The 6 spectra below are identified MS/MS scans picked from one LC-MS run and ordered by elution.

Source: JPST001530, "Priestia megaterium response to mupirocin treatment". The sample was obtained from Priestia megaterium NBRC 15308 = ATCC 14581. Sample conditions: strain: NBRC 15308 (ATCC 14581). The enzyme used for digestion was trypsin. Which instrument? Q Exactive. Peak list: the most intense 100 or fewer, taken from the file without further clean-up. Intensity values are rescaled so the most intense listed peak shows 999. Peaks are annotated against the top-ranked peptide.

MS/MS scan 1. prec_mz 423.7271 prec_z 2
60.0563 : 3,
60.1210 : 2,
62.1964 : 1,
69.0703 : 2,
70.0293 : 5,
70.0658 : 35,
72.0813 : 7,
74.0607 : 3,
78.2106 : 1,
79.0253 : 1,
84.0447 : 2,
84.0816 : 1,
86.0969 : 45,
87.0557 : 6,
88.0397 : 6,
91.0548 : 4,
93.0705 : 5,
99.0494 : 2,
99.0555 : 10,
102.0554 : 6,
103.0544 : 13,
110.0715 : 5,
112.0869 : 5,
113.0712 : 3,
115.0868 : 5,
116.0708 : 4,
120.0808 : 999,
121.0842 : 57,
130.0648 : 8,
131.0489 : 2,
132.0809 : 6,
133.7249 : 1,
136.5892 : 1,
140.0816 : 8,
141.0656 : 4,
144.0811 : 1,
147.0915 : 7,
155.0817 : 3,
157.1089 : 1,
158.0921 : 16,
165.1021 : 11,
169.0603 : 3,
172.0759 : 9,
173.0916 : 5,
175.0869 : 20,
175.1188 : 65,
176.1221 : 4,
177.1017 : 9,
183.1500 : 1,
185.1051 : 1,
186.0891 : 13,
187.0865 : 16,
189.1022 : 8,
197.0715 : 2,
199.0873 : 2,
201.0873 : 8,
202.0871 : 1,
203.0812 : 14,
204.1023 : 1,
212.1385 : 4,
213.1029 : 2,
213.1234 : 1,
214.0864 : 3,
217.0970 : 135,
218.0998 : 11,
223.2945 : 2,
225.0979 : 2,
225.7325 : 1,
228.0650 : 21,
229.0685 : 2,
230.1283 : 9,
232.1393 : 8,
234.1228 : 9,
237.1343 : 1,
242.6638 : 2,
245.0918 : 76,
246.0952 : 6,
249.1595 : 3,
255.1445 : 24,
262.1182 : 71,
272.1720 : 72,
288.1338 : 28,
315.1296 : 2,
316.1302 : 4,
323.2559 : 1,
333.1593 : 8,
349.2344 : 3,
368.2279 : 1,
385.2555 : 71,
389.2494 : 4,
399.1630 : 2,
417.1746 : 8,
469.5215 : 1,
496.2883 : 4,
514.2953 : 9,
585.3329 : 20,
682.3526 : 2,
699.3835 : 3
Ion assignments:
70.0658 → immonium P
84.0447 → immonium E-H2O
86.0969 → immonium L/I
87.0557 → immonium N
102.0554 → immonium E
112.0869 → immonium R-NH3
120.0808 → immonium F
121.0842 → immonium F+i
157.1089 → y1-H2O
158.0921 → y1-NH3
173.0916 → internal AE-CO
175.1188 → y1
176.1221 → y1+i
186.0891 → internal NA
201.0873 → internal AE
234.1228 → a2
245.0918 → b2-NH3
246.0952 → b2-NH3+i
255.1445 → y2-NH3
262.1182 → b2
272.1720 → y2
315.1296 → internal NAE
316.1302 → b3-NH3
333.1593 → b3
368.2279 → y3-NH3
385.2555 → y3
496.2883 → y4-H2O
514.2953 → y4
585.3329 → y5
682.3526 → y6-NH3
699.3835 → y6
Assignment: FNAELPR (confidence 0.99)

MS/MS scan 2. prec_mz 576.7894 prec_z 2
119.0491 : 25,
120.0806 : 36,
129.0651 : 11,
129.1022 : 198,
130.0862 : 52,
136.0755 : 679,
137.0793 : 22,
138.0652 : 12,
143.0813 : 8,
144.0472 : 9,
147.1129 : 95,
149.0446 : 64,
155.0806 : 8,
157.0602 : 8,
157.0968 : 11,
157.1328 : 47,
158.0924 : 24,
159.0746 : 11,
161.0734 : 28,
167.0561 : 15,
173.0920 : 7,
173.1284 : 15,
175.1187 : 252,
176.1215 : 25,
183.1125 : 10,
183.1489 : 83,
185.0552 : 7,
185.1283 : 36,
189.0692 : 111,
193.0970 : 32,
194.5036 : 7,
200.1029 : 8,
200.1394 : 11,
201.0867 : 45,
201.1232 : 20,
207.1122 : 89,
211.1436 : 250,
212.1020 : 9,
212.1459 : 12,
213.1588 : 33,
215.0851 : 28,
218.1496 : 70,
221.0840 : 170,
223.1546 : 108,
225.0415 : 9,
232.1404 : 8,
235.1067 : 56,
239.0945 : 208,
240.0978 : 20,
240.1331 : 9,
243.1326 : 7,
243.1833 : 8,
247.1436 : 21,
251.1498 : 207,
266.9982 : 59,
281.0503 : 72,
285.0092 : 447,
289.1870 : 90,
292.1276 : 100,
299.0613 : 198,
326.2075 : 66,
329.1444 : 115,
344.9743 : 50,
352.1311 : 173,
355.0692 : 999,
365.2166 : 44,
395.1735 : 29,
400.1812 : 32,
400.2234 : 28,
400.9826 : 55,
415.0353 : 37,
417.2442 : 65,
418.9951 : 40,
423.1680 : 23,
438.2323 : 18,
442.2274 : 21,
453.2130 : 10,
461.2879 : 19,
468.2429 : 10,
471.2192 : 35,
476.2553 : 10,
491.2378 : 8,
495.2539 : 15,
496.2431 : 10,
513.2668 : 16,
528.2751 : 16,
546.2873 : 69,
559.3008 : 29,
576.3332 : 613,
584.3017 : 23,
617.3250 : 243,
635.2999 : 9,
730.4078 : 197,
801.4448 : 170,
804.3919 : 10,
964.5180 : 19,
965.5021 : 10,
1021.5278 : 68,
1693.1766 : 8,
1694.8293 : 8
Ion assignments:
129.1022 → y1-H2O
130.0862 → y1-NH3
136.0755 → immonium Y
137.0793 → immonium Y+i
147.1129 → y1
161.0734 → a2
189.0692 → b2
200.1394 → y2-H2O
201.1232 → y2-NH3
218.1496 → y2
289.1870 → y3
292.1276 → internal GYA
329.1444 → internal AEQ
352.1311 → b3
395.1735 → a4
400.1812 → internal AEQA
400.2234 → y4-NH3
417.2442 → y4
423.1680 → b4
442.2274 → internal LAEQ
528.2751 → y5-H2O
546.2873 → y5
617.3250 → y6
730.4078 → y7
801.4448 → y8
964.5180 → y9
1021.5278 → y10
Assignment: MGYALAEQAAK (confidence 0.99)

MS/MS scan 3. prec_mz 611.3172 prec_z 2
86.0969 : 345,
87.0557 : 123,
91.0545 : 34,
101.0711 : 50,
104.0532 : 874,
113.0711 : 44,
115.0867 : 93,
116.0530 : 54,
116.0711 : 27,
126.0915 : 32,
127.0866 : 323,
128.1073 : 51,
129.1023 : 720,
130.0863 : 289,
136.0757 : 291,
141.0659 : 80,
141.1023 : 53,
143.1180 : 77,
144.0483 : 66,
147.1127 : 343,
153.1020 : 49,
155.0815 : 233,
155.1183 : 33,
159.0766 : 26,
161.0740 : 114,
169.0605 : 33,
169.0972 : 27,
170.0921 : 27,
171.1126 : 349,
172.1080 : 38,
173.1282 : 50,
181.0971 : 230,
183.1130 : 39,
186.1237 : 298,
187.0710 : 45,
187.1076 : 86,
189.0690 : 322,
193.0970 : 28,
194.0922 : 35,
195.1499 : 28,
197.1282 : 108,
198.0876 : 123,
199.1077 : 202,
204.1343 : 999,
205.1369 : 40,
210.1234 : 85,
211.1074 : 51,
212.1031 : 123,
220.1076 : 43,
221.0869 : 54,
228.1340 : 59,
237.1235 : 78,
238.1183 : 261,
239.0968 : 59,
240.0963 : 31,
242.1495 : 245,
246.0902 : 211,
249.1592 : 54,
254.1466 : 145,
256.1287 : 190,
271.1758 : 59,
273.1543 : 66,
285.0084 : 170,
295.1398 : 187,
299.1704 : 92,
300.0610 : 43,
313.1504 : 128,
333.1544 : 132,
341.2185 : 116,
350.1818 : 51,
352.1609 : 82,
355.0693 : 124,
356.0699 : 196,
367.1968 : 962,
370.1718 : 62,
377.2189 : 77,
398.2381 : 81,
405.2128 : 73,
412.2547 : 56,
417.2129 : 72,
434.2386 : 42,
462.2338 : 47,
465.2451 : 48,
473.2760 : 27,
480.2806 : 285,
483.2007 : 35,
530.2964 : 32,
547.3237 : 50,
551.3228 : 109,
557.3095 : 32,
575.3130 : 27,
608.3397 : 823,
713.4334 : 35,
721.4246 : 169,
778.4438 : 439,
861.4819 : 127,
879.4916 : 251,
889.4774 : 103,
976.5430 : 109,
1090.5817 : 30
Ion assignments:
86.0969 → immonium L/I
104.0532 → immonium M
127.0866 → internal GP-CO
129.1023 → y1-H2O
130.0863 → y1-NH3
136.0757 → immonium Y
141.0659 → internal TG-H2O
143.1180 → internal GI-CO
147.1127 → y1
155.0815 → internal GP
159.0766 → internal TG
161.0740 → a2
171.1126 → internal GI
181.0971 → internal PT-H2O
186.1237 → y2-H2O
187.1076 → y2-NH3
189.0690 → b2
199.1077 → internal PT
204.1343 → y2
205.1369 → y2+i
212.1031 → internal GGP
228.1340 → internal GIG
238.1183 → internal GPT-H2O
242.1495 → internal IGA
246.0902 → b3
256.1287 → internal GPT
299.1704 → internal GIGA
313.1504 → internal GGPT
367.1968 → y3
405.2128 → internal GALY
480.2806 → y4
483.2007 → b6-H2O
551.3228 → y5
608.3397 → y6
721.4246 → y7
778.4438 → y8
861.4819 → y9-H2O
879.4916 → y9
976.5430 → y10
1090.5817 → y12
Assignment: MGGPTGIGALYGK (confidence 0.99)

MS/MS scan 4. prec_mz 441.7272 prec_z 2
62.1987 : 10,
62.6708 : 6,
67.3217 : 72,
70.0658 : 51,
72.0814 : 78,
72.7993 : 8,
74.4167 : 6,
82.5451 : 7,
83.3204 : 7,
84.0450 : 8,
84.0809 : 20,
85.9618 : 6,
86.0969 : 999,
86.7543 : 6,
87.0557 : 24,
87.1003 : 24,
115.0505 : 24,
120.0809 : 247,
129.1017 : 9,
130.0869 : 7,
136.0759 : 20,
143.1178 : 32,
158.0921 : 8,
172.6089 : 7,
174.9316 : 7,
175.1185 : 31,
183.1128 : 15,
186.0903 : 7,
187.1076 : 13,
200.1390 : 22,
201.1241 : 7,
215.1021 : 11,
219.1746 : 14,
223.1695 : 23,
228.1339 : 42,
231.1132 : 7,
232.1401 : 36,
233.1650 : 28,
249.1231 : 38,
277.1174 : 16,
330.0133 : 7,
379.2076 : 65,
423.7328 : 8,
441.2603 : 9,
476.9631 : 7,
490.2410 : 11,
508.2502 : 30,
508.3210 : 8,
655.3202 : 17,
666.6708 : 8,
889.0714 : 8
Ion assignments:
84.0450 → immonium E-H2O
86.0969 → immonium L/I
87.0557 → a2
87.1003 → immonium L/I+i
115.0505 → b2
120.0809 → immonium F
158.0921 → y1-NH3
175.1185 → y1
200.1390 → a3
228.1339 → b3
232.1401 → y2
249.1231 → internal FE-CO
277.1174 → internal FE
379.2076 → y3
490.2410 → y4-H2O
508.2502 → y4
655.3202 → y5
Assignment: GGLFEFGR (confidence 0.99)

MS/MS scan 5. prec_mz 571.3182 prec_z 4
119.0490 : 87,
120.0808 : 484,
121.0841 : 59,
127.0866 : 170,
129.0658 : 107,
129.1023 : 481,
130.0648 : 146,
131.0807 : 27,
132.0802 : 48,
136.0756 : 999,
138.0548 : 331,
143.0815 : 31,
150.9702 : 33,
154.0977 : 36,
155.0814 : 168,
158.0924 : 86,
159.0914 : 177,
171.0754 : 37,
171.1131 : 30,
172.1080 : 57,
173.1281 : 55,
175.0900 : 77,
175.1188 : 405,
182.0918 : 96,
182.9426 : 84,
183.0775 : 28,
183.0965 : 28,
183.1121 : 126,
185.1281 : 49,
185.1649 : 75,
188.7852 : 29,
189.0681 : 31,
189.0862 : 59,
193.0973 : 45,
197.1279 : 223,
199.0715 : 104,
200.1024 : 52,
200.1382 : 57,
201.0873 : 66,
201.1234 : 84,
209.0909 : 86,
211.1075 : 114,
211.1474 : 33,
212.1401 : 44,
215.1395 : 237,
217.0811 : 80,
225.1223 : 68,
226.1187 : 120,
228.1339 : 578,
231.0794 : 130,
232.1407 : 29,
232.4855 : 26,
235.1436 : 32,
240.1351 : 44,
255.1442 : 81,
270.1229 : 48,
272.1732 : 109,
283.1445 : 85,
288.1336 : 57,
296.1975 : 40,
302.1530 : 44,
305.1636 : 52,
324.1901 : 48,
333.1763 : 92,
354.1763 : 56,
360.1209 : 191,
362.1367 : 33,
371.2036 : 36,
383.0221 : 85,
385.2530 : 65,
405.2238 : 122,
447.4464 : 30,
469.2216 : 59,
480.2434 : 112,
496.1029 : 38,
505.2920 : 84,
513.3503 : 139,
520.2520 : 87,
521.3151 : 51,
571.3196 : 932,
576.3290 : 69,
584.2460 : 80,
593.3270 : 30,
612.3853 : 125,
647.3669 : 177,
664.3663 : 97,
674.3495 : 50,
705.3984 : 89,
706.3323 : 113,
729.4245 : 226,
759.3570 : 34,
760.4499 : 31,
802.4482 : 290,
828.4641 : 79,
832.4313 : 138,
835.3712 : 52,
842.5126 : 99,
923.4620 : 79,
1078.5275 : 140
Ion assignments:
136.0756 → immonium Y
158.0924 → y1-NH3
172.1080 → a2
175.1188 → y1
182.0918 → b2-H2O
183.0775 → b2-NH3
183.0965 → b2-H2O+i
200.1024 → b2
255.1442 → y2-NH3
272.1732 → y2
385.2530 → y3
513.3503 → y4
571.3196 → p(4+)
729.4245 → y6
832.4313 → b8-H2O
842.5126 → y7
Assignment: QAILTAHDYTINVISEKLPR (confidence 0.90)
Apparently also in the isolation window: AM[Oxidation]GAMALFGEK [z=2] - y3 333.1763, y4 480.2434, y5 593.3270, y6 664.3663, y9 923.4620

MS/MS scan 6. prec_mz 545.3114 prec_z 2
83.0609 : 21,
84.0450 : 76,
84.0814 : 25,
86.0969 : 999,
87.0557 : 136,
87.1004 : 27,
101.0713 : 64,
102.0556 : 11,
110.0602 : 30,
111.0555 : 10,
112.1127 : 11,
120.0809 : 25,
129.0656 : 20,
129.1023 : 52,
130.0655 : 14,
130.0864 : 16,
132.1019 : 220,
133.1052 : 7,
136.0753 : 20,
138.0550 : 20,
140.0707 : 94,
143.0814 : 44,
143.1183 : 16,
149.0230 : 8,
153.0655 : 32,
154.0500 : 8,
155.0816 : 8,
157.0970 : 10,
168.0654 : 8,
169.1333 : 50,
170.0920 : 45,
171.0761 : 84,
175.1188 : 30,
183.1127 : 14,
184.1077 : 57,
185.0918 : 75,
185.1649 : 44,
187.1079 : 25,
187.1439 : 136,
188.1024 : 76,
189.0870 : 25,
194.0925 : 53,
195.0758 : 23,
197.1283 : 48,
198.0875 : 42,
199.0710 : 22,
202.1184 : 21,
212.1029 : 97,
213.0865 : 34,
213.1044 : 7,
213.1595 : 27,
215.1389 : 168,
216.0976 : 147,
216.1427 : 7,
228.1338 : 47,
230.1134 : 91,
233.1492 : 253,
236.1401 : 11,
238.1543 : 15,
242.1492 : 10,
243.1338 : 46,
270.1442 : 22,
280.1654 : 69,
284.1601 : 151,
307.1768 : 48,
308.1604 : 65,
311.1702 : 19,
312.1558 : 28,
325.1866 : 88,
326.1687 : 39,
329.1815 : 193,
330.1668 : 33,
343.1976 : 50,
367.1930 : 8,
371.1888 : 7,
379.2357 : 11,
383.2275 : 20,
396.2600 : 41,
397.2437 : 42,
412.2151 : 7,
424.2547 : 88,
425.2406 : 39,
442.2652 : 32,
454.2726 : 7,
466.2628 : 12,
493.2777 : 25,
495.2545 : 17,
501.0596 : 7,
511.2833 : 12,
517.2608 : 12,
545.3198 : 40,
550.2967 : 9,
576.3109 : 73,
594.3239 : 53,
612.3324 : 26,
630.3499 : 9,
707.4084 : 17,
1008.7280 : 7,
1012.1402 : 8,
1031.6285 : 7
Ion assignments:
84.0450 → immonium Q-NH3
86.0969 → immonium L/I
87.0557 → immonium N
87.1004 → immonium L/I+i
101.0713 → a1
132.1019 → y1
133.1052 → y1+i
171.0761 → internal ST-H2O
185.1649 → internal LV-CO
187.1079 → internal VS
188.1024 → internal NT-CO
189.0870 → internal ST
198.0875 → internal NT-H2O
202.1184 → a2
212.1029 → b2-H2O
213.0865 → b2-NH3
213.1044 → b2-H2O+i
213.1595 → internal LV
215.1389 → y2-H2O
216.0976 → internal NT
216.1427 → y2-H2O+i
228.1338 → internal LN
230.1134 → b2
233.1492 → y2
325.1866 → b3-H2O
326.1687 → b3-NH3
329.1815 → y3-H2O
330.1668 → y3-NH3
343.1976 → b3
424.2547 → b4-H2O
425.2406 → b4-NH3
442.2652 → b4
511.2833 → b5-H2O
612.3324 → b6-H2O
630.3499 → b6
Assignment: QTLVSTLNTL (confidence 0.99)